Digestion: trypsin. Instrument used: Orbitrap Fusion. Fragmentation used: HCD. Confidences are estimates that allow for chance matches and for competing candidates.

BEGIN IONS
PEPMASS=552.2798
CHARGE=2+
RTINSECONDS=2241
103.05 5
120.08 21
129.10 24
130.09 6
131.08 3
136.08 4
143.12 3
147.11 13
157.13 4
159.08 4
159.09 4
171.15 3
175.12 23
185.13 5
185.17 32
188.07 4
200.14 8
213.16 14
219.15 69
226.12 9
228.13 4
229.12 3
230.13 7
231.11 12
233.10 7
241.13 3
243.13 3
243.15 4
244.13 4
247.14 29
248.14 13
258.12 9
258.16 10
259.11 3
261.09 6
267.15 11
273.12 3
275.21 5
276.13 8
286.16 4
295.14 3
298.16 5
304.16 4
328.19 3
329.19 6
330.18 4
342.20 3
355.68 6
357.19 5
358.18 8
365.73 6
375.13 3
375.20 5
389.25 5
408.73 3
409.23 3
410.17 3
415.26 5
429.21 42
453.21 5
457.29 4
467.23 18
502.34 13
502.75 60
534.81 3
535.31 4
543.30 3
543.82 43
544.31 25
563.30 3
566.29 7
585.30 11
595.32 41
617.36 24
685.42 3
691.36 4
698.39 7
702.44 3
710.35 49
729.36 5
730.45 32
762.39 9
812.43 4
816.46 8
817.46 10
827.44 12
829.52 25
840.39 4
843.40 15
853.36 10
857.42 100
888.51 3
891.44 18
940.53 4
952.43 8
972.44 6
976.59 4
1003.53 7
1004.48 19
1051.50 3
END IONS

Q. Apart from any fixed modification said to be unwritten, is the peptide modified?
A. No, none.

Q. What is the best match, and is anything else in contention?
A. VFFDKYER
Certainty: secure, 99%

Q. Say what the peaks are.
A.
m/z 175.12: y1
m/z 304.16: y2
m/z 467.23: y3
m/z 595.32: y4
m/z 298.16: y4^2
m/z 710.35: y5
m/z 355.68: y5^2
m/z 857.42: y6
m/z 429.21: y6^2
m/z 1004.48: y7
m/z 502.75: y7^2
m/z 247.14: b2
m/z 840.39: y6-NH3
m/z 219.15: a2
m/z 244.13: int(DK)
m/z 267.15: int(FF-CO)
m/z 295.14: int(FF)
m/z 410.17: int(FFD)
m/z 120.08: imm F
m/z 136.08: imm Y

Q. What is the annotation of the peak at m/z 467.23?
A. mz=467.23; ion=y3; description=the last 3 residues (YER), charge 1+

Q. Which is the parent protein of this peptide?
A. DUF1882 domain-containing protein (CFH80_01330, A0A2D3WED8, Sulfurospirillum cavolei), residues 33 to 40; number of other genes with the same peptide: 1.

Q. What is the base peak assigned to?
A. The ion y6 gives the peak at m/z 857.42; it corresponds to the last 6 residues (FDKYER), charge 1+.